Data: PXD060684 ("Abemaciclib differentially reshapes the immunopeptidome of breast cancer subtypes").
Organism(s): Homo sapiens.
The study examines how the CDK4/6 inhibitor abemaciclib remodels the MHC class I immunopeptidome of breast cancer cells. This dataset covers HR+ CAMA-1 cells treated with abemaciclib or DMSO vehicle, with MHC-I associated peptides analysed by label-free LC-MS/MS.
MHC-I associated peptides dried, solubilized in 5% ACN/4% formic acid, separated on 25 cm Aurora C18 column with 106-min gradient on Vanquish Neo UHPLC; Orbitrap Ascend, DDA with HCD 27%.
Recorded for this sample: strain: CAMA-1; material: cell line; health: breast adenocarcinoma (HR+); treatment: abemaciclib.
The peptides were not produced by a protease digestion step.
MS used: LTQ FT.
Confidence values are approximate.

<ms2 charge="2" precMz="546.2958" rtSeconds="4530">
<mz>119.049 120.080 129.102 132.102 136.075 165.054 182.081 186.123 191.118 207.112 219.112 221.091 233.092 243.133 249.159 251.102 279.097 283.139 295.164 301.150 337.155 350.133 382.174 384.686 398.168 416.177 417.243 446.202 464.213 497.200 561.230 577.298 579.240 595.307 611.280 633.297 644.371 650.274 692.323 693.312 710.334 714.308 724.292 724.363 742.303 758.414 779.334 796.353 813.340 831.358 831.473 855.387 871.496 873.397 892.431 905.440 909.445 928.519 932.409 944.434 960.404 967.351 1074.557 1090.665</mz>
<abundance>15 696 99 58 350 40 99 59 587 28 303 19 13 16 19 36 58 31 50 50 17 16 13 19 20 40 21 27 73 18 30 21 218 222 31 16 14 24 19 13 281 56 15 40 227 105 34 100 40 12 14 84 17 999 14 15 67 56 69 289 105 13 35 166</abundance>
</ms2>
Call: YGINNIREL (confidence 90%)
Modified residues: none
Formula: C48H78N14O15
Cleavages seen: 6 of 8
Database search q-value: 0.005
From protein: Phenylalanine--tRNA ligase alpha subunit (FARSA, Q9Y285)
Residues: 469-477
Neutral mass: 1090.577 Da
Order not shown by the fragments: N5-I6, R7-E8
Peak identities:
136.075	immonium Y
758.414	y6
132.102	y1
928.519	y8
417.243	y3
221.091	b2
871.496	y7
243.133	y2-18
644.371	y5